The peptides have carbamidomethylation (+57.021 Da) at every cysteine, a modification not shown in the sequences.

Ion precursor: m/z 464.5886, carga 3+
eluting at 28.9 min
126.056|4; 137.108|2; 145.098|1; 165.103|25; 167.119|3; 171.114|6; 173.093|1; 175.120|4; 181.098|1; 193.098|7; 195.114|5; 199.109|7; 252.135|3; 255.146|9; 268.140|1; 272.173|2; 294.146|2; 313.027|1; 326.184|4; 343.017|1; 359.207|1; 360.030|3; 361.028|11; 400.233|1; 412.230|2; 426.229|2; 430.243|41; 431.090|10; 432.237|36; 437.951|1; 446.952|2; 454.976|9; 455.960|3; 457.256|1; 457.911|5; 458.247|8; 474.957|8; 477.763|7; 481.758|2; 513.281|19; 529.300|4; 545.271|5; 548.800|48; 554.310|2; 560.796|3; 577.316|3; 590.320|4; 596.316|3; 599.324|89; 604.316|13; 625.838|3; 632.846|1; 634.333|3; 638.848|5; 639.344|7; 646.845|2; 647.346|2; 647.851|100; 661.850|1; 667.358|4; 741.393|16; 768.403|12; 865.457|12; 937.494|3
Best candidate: PPTAAGRPVDASPR
Confidence in the match: firm, 99%
Mods: none | Matched intensity: 72%
Annotation: [(145.098, "internal TA-CO"), (167.119, "a2+"), (171.114, "internal PT-CO"), (173.093, "internal TA"), (175.120, "y1+"), (181.098, "internal PT-H2O"), (195.114, "b2+"), (199.109, "internal PT"), (255.146, "y2-NH3+"), (272.173, "y2+"), (326.184, "b7++"), (359.207, "y3+"), (412.230, "y4-H2O+"), (430.243, "y4+"), (432.237, "y13+++"), (477.763, "y9++"), (481.758, "b10++"), (513.281, "y10++"), (545.271, "y5+"), (548.800, "y11++"), (554.310, "internal PTAAGR"), (560.796, "b12++"), (590.320, "y12-H2O++"), (599.324, "y12++"), (634.333, "b7-NH3+"), (638.848, "y13-H2O++"), (639.344, "y13-H2O++ isotope"), (647.851, "y13++"), (741.393, "y7+"), (937.494, "y9-NH3+")]

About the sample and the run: Species sampled: Homo sapiens. Ion dissociation was performed by HCD.